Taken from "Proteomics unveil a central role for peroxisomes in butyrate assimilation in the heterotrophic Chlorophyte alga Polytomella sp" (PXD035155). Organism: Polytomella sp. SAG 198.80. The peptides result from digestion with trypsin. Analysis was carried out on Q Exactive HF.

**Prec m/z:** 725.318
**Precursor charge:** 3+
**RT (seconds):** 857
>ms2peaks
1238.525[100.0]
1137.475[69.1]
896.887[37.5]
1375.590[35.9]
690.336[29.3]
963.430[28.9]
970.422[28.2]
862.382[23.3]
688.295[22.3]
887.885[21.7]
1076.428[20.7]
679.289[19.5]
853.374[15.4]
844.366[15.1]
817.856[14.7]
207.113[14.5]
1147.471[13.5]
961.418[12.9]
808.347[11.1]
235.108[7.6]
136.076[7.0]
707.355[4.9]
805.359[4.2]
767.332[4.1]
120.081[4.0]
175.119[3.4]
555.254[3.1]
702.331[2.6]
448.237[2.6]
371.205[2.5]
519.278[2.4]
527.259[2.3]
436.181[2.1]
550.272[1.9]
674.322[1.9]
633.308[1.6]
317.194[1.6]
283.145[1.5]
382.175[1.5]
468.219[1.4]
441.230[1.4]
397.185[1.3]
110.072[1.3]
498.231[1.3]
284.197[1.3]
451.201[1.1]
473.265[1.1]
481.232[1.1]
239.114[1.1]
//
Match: AYFSATSAHTC[Propionamide]TGDGNAMAAR (90%)
Modifications: propionamide on C11 | Formula: C89H136N28O32S2 | Theoretical neutral mass: 2172.9317 Da | Intensity explained: 88% | Bonds covered: 17 of 20 | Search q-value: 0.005 | Stretches of unproven order: A1-Y2, S7-A8
Labelled peaks:
* 175.119 = y1
* 317.194 = y3
* 448.237 = y4
* 519.278 = y5
* 633.308 = y6
* 690.336 = y7
* 805.359 = y8
* 862.382 = y9
* 963.430 = y10
* 1137.475 = y11
* 1238.525 = y12
* 1375.590 = y13
* 688.295 = y13(2+)
* 767.332 = y15(2+)
* 817.856 = y16(2+)
* 853.374 = y17(2+)
* 896.887 = y18(2+)
* 970.422 = y19(2+)
* 235.108 = b2
* 382.175 = b3
* 844.366 = y9-H2O
* 679.289 = y13-H2O(2+)
* 887.885 = y18-H2O(2+)
* 961.418 = y19-H2O(2+)
* 451.201 = b4-H2O
* 207.113 = a2
* 239.114 = internal HT
* 397.185 = internal TSAH
* 110.072 = imm H
* 120.081 = imm F
* 136.076 = imm Y